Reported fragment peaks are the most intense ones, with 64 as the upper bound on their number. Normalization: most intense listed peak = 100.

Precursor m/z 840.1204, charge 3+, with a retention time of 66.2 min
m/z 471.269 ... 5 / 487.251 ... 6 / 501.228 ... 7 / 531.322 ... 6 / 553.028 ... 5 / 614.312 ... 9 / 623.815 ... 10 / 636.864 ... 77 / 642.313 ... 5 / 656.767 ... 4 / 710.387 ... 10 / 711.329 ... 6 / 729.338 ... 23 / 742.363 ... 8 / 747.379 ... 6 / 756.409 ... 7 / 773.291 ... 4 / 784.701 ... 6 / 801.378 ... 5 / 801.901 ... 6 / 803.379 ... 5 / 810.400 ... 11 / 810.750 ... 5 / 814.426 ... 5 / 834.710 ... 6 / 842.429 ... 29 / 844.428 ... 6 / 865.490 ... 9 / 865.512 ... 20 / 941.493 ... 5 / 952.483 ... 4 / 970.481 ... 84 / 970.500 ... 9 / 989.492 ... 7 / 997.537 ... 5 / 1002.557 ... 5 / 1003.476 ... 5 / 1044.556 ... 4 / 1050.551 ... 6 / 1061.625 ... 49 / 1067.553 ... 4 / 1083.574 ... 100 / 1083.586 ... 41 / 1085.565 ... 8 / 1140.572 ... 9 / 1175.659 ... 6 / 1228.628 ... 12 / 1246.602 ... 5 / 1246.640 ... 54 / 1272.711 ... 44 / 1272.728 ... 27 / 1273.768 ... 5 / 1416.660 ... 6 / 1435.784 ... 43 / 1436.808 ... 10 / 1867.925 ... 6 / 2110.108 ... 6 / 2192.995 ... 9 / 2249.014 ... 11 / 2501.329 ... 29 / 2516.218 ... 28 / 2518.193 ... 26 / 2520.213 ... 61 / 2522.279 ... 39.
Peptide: SPSTQLDIQIYPNPVTEILYVK
Confidence in the match: 99%
Monoisotopic mass: 2517.3367 Da; Share of listed intensity explained: 53%; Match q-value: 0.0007; Cleavage: one end was not made by the enzyme
Annotated peaks: 1083.574: b10, 970.481: b9, 636.864: y11 2+, 1246.640: b11, 1061.625: y9, 1435.784: y12, 842.429: b8, 1272.728: y11, 729.338: b7, 865.512: y7, 1228.628: b11-H2O, 614.312: b6, 501.228: b5, 711.329: b7-H2O, 531.322: y9 2+, 1175.659: y10, 2110.108: b19, 642.313: int(PSTQLD), 814.426: a8, 952.483: b9-H2O

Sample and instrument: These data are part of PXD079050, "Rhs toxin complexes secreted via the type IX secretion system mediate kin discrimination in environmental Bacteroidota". Sample species: Chryseobacterium nematophagum. Sample conditions: material: culture supernatant (secreted proteins); genotype: wild type; time: overnight culture; extract: TCA precipitation. Protease used: trypsin. Spectra from timsTOF HT.